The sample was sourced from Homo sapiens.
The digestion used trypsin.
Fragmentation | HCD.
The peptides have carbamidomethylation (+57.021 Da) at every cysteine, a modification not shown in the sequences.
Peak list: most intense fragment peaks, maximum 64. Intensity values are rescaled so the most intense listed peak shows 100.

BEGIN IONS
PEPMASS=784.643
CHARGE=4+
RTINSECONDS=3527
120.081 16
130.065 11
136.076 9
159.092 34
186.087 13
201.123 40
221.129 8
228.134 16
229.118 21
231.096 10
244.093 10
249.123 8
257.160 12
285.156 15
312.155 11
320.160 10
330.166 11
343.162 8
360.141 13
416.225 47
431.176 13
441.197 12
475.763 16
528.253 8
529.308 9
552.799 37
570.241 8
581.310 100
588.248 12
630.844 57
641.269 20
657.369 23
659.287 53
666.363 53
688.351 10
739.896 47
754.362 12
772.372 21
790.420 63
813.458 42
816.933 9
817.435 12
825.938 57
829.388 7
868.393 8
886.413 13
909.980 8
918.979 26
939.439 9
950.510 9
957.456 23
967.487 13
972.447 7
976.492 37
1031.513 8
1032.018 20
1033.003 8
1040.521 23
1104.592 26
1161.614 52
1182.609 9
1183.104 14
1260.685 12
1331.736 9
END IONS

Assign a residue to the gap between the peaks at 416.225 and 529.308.
The interval measures 113.083 and matches leucine or isoleucine (L/I), residue mass 113.084.

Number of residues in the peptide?
A total of 31 residues.

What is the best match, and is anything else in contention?
DLTEEAIGGAVQDWATFAVGPGHGVQLPSGR (prob. 99%)

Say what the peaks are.
416.23 is y(4), 529.31 is y(5), 657.37 is y(6), 813.46 is y(8), 950.51 is y(9), 475.76 is y(9)^2, 1104.59 is y(11), 552.80 is y(11)^2, 1161.61 is y(12), 581.31 is y(12)^2, 1260.69 is y(13), 630.84 is y(13)^2, 666.36 is y(14)^2, 739.90 is y(15)^2, 790.42 is y(16)^2, 825.94 is y(17)^2, 918.98 is y(18)^2, 976.49 is y(19)^2, 1040.52 is y(20)^2, 229.12 is b(2), 330.17 is b(3), 588.25 is b(5), 659.29 is b(6), 772.37 is b(7), 829.39 is b(8), 886.41 is b(9), 957.46 is b(10), 816.93 is y(17)-H2O^2, 909.98 is y(18)-H2O^2, 967.49 is y(19)-H2O^2, 1031.51 is y(20)-H2O^2, 1032.02 is y(20)-NH3^2, 312.16 is b(3)-H2O, 441.20 is b(4)-H2O, 570.24 is b(5)-H2O, 754.36 is b(7)-H2O, 939.44 is b(10)-H2O, 201.12 is a(2), 186.09 is GGA internal, 221.13 is TF-CO internal, 228.13 is VQ internal, 231.10 is TE internal, 244.09 is QD internal, 249.12 is TF internal, 285.16 is GVQ internal, 320.16 is ATF internal, 343.16 is VQD internal, 360.14 is TEE internal, 431.18 is TEEA internal, 120.08 is immonium F, 159.09 is immonium W, 817.44 is y(17)-H2O^2+i

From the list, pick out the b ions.
b2, b3, b5, b6, b7, b8, b9 and b10.

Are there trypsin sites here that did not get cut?
No, none.

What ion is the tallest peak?
Assignment for m/z 581.310: y(12)^2, i.e. the last 12 residues (GPGHGVQLPSGR), charge 2+.